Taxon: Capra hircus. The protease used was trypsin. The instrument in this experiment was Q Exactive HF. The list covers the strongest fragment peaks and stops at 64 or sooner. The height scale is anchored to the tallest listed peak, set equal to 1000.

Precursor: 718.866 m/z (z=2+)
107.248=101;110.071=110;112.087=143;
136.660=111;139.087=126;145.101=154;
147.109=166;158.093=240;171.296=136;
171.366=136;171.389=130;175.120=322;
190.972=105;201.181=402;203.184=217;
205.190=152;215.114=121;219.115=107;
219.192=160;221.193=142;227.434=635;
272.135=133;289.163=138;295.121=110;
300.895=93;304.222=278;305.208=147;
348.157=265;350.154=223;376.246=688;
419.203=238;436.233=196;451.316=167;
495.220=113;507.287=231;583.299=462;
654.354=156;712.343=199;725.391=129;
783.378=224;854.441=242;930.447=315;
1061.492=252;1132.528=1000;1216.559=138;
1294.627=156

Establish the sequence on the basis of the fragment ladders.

The precursor at m/z 718.866 with charge 2+ has a neutral mass of 1435.717 Da.

For the y series, read from the C-terminus and start from water plus a proton (19.018):
y1 175.120: +156.102 = R
y? 289.163: +114.043 = a gap consistent with N, or G + G
y? 436.233: +147.070 = F
y? 583.299: +147.066 = F
y? 712.343: +129.044 = E
y? 783.378: +71.035 = A
y? 930.447: +147.069 = F
y? 1061.492: +131.045 = M
From the end of the y ladder to the whole peptide (MH+): 375.23 = A with the terminal +304.21

In the b series, reading runs from the N-terminus and begins at a proton (1.007):
b1 376.246: +375.239 = A with the terminal +304.21
b2 507.287: +131.041 = M
b3 654.354: +147.067 = F
b4 725.391: +71.037 = A
b5 854.441: +129.050 = E

Sequence with mass gaps: (itraq8)-AMFAEFF{114.043}R.

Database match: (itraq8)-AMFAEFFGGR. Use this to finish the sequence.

114.043: GG, 114.043 by calculation
The whole peptide comes to 1435.723 Da, against 1435.717 measured.

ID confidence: 99%
Peak identities: 112.087 imm. R-NH3; 158.093 y1-NH3; 175.120 y1; 215.114 y2-NH3; 219.115 internal FA; 272.135 y3-NH3; 289.163 y3; 348.157 y6-NH3++; 350.154 internal MFA; 376.246 b1; 419.203 y4-NH3; 436.233 y4; 507.287 b2; 583.299 y5; 654.354 b3; 712.343 y6; 725.391 b4; 783.378 y7; 854.441 b5; 930.447 y8; 1061.492 y9